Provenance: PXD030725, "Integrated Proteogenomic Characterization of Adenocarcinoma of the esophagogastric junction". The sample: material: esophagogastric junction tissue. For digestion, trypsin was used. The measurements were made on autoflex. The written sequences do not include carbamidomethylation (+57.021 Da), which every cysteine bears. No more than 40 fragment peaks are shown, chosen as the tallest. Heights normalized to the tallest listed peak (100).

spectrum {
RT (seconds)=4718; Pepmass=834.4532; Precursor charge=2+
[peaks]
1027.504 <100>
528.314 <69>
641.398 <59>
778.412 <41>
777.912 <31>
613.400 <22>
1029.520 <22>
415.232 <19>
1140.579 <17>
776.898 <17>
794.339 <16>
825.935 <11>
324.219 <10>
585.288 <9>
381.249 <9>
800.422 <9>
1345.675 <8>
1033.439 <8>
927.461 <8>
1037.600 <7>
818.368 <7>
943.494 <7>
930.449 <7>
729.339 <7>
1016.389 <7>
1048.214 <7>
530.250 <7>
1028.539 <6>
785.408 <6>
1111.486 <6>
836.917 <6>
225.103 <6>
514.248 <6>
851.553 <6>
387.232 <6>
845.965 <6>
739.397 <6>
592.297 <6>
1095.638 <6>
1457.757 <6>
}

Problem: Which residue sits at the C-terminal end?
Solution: H, histidine.

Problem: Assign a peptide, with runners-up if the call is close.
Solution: IPIGFIPLGETSSLSH 0.99

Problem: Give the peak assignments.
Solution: {"b4": 381.249, "PIGF internal": 415.232, "y10++": 514.248, "b5": 528.314, "y5": 530.250, "PLGETS internal": 585.288, "a6": 613.400, "b6": 641.398, "y15++": 777.912, "y15++ isotope": 778.412, "precursor-NH3++": 825.935, "y9": 930.449, "y10": 1027.504, "b10": 1037.600, "y11": 1140.579, "y14": 1457.757}

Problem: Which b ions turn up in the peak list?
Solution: b4, b5, b6 and b10.

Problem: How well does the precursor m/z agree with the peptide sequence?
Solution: A theoretical m/z of 834.4538 puts the error at -0.7 ppm.

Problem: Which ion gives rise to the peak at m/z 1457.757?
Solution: m/z 1457.757 = y14; the last 14 residues (IGFIPLGETSSLSH), charge 1+.

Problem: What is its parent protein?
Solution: Acylglycerol kinase, mitochondrial (AGK, Q53H12), residues 147 to 162.